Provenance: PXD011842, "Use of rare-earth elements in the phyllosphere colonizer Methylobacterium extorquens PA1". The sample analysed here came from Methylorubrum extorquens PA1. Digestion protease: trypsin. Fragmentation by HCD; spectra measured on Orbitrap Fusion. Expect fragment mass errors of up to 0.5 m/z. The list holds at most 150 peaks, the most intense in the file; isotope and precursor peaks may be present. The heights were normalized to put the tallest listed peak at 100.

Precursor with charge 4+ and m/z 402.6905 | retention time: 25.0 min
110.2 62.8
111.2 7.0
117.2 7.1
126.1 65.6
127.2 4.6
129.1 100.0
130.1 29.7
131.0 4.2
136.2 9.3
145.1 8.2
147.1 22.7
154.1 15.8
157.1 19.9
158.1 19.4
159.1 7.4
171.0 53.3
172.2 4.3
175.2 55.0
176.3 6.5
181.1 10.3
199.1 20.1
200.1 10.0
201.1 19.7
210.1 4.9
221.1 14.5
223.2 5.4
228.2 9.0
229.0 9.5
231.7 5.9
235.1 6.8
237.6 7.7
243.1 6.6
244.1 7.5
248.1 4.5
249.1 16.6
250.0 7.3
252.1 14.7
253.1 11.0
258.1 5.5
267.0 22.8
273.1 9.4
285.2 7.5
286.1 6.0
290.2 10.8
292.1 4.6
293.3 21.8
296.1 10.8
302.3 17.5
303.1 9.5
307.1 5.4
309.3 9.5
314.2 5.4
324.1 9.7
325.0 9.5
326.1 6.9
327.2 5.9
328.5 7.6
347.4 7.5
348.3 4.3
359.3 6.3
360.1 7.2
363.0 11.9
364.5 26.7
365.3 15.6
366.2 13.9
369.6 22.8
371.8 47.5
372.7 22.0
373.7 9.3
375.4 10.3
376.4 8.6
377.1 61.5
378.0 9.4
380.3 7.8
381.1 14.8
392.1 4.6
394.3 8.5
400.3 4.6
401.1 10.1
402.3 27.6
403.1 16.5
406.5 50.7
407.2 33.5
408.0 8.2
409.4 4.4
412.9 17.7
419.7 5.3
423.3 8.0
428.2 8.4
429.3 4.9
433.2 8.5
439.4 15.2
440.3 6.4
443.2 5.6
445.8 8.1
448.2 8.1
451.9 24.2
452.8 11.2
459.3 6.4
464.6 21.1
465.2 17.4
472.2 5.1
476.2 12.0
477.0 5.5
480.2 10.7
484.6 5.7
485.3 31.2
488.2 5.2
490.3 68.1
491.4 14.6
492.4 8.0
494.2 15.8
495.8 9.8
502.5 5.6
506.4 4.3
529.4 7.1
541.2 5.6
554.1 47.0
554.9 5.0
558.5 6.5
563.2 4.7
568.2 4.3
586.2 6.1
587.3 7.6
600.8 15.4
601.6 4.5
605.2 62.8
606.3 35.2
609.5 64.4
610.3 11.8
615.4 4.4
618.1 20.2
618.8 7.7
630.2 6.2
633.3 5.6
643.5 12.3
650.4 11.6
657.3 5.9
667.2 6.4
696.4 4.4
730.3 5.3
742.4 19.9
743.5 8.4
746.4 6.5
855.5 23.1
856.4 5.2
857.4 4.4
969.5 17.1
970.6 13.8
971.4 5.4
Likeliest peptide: ESGVEHNLHDISDR - secure, 99%
Chemical formula: C65H102N22O26 | Calculated mass: 1606.7336 Da | Error: -0.4 ppm | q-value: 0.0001 | Precursor neutral mass: 1606.733 Da
Peak assignments: y4 (490.3), H immonium (110.2), y5 (605.2), y3 (377.1), y1 (175.2), y6++ (371.8), y9++ (554.1), y8++ (485.3), y7 (855.5), b2-H2O (199.1), y1-H2O (157.1), y6 (742.4), y8 (969.5), y4 isotope (491.4), y2 (290.2), y3 isotope (378.0), y6 isotope (743.5), y7++ (428.2), y7 isotope (856.4)